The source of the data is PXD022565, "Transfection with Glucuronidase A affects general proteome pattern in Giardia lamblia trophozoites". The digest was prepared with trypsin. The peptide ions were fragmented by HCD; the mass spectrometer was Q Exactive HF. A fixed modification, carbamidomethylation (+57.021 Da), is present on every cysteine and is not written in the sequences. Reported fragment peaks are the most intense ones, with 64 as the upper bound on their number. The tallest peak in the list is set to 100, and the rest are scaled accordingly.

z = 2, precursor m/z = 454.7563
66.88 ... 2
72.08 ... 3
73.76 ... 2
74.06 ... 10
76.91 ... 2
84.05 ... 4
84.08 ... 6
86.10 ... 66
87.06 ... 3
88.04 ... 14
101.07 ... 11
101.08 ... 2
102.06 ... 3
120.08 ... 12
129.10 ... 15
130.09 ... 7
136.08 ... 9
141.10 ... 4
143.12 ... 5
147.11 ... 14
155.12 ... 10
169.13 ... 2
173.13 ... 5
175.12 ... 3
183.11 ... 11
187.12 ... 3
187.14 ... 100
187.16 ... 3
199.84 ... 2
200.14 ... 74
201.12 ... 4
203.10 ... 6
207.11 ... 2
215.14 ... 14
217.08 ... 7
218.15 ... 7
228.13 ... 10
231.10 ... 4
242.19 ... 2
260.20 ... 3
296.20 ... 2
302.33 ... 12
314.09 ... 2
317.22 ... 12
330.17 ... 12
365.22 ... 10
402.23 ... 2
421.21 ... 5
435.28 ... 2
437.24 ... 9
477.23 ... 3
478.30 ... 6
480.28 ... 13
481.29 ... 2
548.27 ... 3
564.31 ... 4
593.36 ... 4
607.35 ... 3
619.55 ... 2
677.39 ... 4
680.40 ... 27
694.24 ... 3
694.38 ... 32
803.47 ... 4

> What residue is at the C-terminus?
The residue is lysine (K).

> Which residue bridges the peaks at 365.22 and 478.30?
The distance between the peaks is 113.08, which fits the residue mass of leucine or isoleucine (L/I), 113.08.

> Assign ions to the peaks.
- y1 +K, 147.11
- y2 +A, 218.15
- y3 +F, 365.22
- y4 +L, 478.30
- y5 +E, 607.35
- y6 +S, 694.38
- b2 +TL, 215.14
- y1-H2O, 129.10
- y1-NH3, 130.09
- y2-H2O, 200.14
- y2-NH3, 201.12
- a1, 74.06
- a2, 187.14
- int SE, 217.08
- int LSE, 330.17
- int SELF, 477.23
- imm E-H2O, 84.05
- imm K-NH3, 84.08
- imm L/I, 86.10
- imm E, 102.06
- imm F, 120.08

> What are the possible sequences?
1. TLSELFAK (confident, 99%)

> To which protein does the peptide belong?
Transketolase (QR46_3322, A0A132NRR6), residues 334 to 341.